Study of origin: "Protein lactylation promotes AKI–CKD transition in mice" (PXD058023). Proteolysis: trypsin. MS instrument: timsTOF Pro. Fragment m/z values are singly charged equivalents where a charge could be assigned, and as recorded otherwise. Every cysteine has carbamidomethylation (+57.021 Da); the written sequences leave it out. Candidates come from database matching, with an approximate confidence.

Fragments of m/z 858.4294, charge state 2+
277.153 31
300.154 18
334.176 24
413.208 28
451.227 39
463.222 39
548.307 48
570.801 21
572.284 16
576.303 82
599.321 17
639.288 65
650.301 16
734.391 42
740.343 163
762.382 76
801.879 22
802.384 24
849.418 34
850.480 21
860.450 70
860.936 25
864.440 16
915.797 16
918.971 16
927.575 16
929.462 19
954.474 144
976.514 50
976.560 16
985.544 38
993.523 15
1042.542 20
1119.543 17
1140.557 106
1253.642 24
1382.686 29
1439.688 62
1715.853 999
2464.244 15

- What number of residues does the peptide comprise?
  The peptide has 13 residues.

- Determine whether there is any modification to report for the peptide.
  The answer is yes: hydroxyisobutyrylation on K7.

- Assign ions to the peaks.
  b2 at 277.153, GEL internal at 300.154, b3 at 334.176, y3 at 451.227, b4 at 463.222, a5 at 548.307, b5 at 576.303, y5 at 639.288, a6 at 734.391, y6 at 740.343, b6 at 762.382, y12^2+ at 801.879, y12^2+ isotope at 802.384, prec-18^2+ at 849.418, y7 at 954.474, b7 at 976.514, y8 at 1140.557, y9 at 1253.642, y10 at 1382.686, y11 at 1439.688, prec at 1715.853

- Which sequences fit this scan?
  IYGELWK[+86.0368]TGMFER (0.90)

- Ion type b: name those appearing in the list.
  b2, b3, b4, b5, b6 and b7.

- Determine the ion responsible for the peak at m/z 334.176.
  m/z 334.176 is identified as b3, representing the first 3 residues (IYG), charge 1+.

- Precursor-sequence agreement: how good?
  The theoretical value, m/z 858.4267, yields a relative error of +3.1 ppm.